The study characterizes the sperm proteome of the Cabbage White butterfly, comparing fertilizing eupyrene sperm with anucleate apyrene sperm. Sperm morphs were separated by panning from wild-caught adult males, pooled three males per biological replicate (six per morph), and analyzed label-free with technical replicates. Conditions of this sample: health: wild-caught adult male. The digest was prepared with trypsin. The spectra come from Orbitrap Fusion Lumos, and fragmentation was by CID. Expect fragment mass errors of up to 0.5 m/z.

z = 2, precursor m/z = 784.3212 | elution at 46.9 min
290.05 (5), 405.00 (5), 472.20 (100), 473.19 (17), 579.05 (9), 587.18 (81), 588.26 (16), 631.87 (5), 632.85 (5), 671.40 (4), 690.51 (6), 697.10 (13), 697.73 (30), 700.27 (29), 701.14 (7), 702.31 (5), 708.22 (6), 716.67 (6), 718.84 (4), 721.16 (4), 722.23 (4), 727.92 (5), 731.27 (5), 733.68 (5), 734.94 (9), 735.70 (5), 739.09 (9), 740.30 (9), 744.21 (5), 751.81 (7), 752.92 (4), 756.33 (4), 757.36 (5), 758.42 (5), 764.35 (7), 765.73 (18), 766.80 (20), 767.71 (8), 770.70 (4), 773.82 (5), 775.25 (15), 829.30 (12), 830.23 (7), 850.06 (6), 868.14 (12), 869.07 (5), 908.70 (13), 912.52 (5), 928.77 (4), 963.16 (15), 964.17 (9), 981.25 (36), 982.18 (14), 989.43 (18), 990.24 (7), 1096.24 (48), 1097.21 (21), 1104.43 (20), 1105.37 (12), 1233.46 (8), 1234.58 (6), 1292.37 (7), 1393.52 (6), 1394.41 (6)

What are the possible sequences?
  SSC(+57.02)EDC(+57.02)EIDPVTR - 99%

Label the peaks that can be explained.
{"y4": 472.20, "y4 iso1": 473.19, "b5": 579.05, "y5": 587.18, "y5 iso1": 588.26, "y11++": 697.73, "y6": 700.27, "y6 iso1": 701.14, "b6-H2O": 721.16, "b6": 739.09, "p-H2O++": 775.25, "y7": 829.30, "y7 iso1": 830.23, "b7-H2O": 850.06, "b7": 868.14, "b7 iso1": 869.07, "b8-H2O": 963.16, "b8-H2O iso1": 964.17, "b8": 981.25, "b8 iso1": 982.18, "y8": 989.43, "y8 iso1": 990.24, "b9": 1096.24, "b9 iso1": 1097.21, "y9": 1104.43, "y9 iso1": 1105.37, "y10": 1233.46, "y10 iso1": 1234.58, "b11": 1292.37}

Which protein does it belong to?
Uncharacterized protein (PIBRA_LOCUS7635, A0A9P0TG46, Pieris brassicae), residues 165 to 177 (not unique: other genes encoding it, 1).

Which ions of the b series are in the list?
b5, b6, b7, b8, b9 and b11.